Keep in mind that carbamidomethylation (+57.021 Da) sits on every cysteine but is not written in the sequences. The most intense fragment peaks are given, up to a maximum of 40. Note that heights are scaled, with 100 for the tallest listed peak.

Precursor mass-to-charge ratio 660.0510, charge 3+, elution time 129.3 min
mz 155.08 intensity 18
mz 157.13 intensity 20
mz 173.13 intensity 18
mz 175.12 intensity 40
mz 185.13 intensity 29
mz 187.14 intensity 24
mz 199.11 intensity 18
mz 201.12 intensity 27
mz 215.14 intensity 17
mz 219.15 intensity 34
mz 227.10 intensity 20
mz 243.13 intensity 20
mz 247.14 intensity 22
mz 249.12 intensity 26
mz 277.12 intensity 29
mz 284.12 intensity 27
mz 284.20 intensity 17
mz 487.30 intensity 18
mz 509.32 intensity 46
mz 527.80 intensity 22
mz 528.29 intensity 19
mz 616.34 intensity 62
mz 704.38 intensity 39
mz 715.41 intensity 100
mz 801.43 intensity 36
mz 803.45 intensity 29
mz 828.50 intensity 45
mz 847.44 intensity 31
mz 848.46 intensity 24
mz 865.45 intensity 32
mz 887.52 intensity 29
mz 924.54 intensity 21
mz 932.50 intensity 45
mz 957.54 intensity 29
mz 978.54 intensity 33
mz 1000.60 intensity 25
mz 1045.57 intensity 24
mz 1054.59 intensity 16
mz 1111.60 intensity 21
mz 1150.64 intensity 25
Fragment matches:
m/z 157.13: a2
m/z 175.12: y1
m/z 185.13: b2
m/z 284.12: GPE internal
m/z 284.20: b3
m/z 487.30: y4
m/z 527.80: y9^2
m/z 616.34: y5
m/z 715.41: y6
m/z 828.50: y7
m/z 924.54: b10
m/z 957.54: y8
m/z 1054.59: y9
m/z 1111.60: y10
m/z 1150.64: b12
Best hit: IAVLKGDGIGPEIVEQALR [secure, 99%]
Modifications: none; Chemical formula: C88H152N24O27; Theoretical neutral mass: 1977.1259 Da; Precursor mass error: +2.7 ppm; Explained intensity: 42%; Taxon: Aquifex aeolicus; Order not fixed by the main ion series: I1-A2, L4-I9, Q16-L18

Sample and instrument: Sample species: Aquifex aeolicus. Conditions of this sample: strain: VF5; material: cells; medium: SME mineral medium with H2/CO2 and thiosulfate; time: late exponential phase; extract: soluble fraction. Proteins were subjected to digestion with trypsin. Mass spectrometer Q Exactive, fragmentation HCD.